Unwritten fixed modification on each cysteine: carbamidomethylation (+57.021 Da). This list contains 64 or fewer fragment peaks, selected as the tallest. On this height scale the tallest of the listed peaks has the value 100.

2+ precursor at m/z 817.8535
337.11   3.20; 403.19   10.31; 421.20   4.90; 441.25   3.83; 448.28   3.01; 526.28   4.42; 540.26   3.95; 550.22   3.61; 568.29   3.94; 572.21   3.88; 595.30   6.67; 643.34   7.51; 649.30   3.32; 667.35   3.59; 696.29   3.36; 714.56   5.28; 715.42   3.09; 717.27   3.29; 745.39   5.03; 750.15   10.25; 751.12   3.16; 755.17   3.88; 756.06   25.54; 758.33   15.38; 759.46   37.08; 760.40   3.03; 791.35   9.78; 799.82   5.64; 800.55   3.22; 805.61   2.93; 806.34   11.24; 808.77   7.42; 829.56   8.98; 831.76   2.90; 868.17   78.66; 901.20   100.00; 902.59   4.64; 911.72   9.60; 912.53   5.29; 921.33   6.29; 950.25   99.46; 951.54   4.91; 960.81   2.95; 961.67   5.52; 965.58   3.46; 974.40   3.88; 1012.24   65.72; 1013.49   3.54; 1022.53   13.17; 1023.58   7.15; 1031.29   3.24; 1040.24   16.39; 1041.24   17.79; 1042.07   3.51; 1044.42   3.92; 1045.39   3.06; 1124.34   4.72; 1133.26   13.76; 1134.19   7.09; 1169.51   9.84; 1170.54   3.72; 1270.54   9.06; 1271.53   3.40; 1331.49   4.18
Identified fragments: 441.25: y3; 572.21: y4; 643.34: y5; 806.34: y6; 921.33: y7; 1022.53: y8; 1169.51: y9; 1270.54: y10; 717.27: y11 2+; 1331.49: b12; 759.46: b13 2+; 448.28: b5-H2O; 595.30: b6-H2O; 696.29: b7-H2O; 974.40: b9-H2O; 337.11: a4; 1023.58: y8 isotope; 1170.54: y9 isotope; 1271.53: y10 isotope
Rank 1: GSGYTFTDYAMHWV (99%)
Modifications: none; Elemental formula: C76H99N17O22S; Calculated monoisotopic mass: 1633.6871 Da; Error: +3.3 ppm; Intensity explained: 19%; Cleavage: one end was not made by the enzyme

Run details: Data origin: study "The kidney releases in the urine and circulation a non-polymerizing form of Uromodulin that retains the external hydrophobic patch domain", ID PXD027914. Species: Homo sapiens. The digestion used trypsin. Fragmentation was carried out by CID. Expect fragment mass errors of up to 0.5 m/z.